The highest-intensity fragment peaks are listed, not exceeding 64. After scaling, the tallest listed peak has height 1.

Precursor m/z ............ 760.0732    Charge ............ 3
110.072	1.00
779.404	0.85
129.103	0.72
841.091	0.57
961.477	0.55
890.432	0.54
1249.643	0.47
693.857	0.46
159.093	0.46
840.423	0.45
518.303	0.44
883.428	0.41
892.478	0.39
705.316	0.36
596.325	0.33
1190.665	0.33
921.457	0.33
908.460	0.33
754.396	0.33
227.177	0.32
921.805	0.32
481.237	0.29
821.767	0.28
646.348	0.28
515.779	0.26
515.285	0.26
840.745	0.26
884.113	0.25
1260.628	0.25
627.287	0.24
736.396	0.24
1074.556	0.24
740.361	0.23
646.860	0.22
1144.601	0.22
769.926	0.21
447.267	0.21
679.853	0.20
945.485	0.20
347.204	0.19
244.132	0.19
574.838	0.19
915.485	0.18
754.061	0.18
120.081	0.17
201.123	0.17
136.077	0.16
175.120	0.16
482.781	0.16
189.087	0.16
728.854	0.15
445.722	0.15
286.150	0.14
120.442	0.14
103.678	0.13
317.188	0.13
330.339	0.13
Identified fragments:
* 175.12 = y1
* 317.19 = y3
* 779.40 = y7
* 892.48 = y8
* 515.29 = y9^2
* 769.93 = y14^2
* 286.15 = b2
* 740.36 = b6
* 908.46 = b8
* 1249.64 = b11
* 693.86 = b12^2
* 890.43 = b8-H2O
* 445.72 = b8-H2O^2
* 754.06 = precursor-H2O^3
* 754.40 = precursor-NH3^3
* 110.07 = immonium H
* 120.08 = immonium F
Top candidate: ERPEDIPALLDHLFSVEAAR (0.90)
Measured neutral mass: 2277.198 Da

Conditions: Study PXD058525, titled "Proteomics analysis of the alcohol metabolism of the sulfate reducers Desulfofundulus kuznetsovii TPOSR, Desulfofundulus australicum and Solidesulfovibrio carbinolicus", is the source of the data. Sample conditions: material: cells; genotype: wild type; treatment: electron donor: ethanol; dose: 20 mM; medium: sulfate basal medium with cobalt and vitamin B12; time: mid-exponential phase. Digest: trypsin. Instrument: Orbitrap Exploris 480 (fragmentation by HCD).